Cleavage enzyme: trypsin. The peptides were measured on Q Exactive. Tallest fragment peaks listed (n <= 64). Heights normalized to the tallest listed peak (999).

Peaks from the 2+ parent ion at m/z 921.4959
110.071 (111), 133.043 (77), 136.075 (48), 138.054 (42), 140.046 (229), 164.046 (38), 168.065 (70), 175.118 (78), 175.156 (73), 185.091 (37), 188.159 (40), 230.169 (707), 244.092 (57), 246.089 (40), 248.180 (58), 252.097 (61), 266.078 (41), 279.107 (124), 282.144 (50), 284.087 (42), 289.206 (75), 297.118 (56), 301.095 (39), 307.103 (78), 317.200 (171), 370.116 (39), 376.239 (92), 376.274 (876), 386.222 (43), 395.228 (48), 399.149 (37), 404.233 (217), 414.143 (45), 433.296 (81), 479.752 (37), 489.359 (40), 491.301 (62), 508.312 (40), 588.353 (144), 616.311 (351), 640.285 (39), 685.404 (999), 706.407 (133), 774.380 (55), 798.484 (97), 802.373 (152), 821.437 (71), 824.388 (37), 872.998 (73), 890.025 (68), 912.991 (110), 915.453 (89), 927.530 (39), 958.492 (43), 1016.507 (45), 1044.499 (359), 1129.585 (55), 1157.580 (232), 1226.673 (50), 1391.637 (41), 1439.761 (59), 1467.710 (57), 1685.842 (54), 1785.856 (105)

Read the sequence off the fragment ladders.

A precursor at m/z 921.4959 with charge 2+ means a neutral mass of 1840.977 Da.

y series, read from the C-terminus, beginning at water plus a proton (19.018):
y1 376.274: +357.256 = K(+229.16)
y2 491.301: +115.027 = D
y3 588.353: +97.052 = P
y4 685.404: +97.051 = P
y5 798.484: +113.080 = L/I
y6 927.530: +129.046 = E
y? 1226.673: +299.143 = a gap (residues unknown)
Final y -> MH+: 615.31 = a gap (residues unknown)

Start at 1.007 (a proton) and follow the b series from the N-terminus:
b1 317.200: +316.193 = S with the terminal +229.16
b2 404.233: +87.033 = S
b4 616.311: +212.078 = possibly D + P (order not shown)
b? 802.373: +186.062 = possibly W, or A + D, or E + G (order not shown)
b? 915.453: +113.080 = L/I
b? 1044.499: +129.046 = E
b? 1157.580: +113.081 = L/I

The steps fix [TMT6plex]-SS(212.078 Da)(186.062 Da)LELPPDK[TMT6plex], where a mass stands for residues that they leave open. Each L may be isoleucine.

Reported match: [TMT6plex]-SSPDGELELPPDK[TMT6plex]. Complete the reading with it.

PD accounts for the 212.078 gap (calc. 212.080).
GE accounts for the 186.062 gap (calc. 186.064).
Calculated mass 1840.982 Da; observed 1840.977 Da.

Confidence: near certain
Peak identities: 185.091 internal SP | 230.169 cleaved tag | 289.206 a1 | 317.200 b1 | 376.239 a2 | 376.274 y1 | 386.222 b2-H2O | 399.149 internal PDGE | 404.233 b2 | 491.301 y2 | 588.353 y3 | 616.311 b4 | 685.404 y4 | 774.380 a6 | 798.484 y5 | 802.373 b6 | 915.453 b7 | 927.530 y6 | 1016.507 a8 | 1044.499 b8 | 1129.585 a9 | 1157.580 b9 | 1226.673 y9